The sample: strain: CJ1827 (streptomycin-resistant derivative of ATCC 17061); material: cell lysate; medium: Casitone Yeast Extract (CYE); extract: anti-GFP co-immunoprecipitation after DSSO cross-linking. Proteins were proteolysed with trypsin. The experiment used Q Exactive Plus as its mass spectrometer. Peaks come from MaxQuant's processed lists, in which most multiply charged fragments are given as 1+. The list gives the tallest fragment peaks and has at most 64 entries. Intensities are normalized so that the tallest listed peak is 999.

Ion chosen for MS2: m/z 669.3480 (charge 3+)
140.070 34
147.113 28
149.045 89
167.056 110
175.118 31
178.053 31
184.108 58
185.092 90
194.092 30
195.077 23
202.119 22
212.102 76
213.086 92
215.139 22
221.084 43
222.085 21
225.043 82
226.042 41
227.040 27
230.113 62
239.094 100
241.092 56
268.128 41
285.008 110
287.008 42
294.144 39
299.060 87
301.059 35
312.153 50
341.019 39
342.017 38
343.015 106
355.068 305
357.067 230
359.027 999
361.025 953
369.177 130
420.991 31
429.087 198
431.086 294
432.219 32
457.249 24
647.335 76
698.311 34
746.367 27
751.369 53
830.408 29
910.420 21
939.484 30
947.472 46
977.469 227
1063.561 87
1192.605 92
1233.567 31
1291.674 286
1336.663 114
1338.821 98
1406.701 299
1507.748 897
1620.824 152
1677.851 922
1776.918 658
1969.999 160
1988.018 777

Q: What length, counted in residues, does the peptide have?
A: Peptide length = 19 residues.

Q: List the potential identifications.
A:
#1 QTVGLTDVEVTYSRPGARG, probability 99%

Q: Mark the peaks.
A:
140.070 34 ?
147.113 28 ?
149.045 89 ?
167.056 110 ?
175.118 31 ?
178.053 31 ?
184.108 58 ?
185.092 90 ?
194.092 30 ?
195.077 23 ?
202.119 22 a2
212.102 76 b2-H2O
213.086 92 b2-NH3
215.139 22 ?
221.084 43 ?
222.085 21 ?
225.043 82 ?
226.042 41 ?
227.040 27 ?
230.113 62 b2
239.094 100 ?
241.092 56 ?
268.128 41 ?
285.008 110 ?
287.008 42 ?
294.144 39 ?
299.060 87 ?
301.059 35 ?
312.153 50 b3-NH3
341.019 39 ?
342.017 38 ?
343.015 106 ?
355.068 305 ?
357.067 230 ?
359.027 999 ?
361.025 953 ?
369.177 130 b4-NH3
420.991 31 ?
429.087 198 ?
431.086 294 ?
432.219 32 ?
457.249 24 y5
647.335 76 ?
698.311 34 ?
746.367 27 ?
751.369 53 ?
830.408 29 ?
910.420 21 ?
939.484 30 y18²⁺
947.472 46 y9-NH3
977.469 227 ?
1063.561 87 y10
1192.605 92 y11
1233.567 31 ?
1291.674 286 y12
1336.663 114 ?
1338.821 98 ?
1406.701 299 y13
1507.748 897 y14
1620.824 152 y15
1677.851 922 y16
1776.918 658 y17
1969.999 160 ?
1988.018 777 ?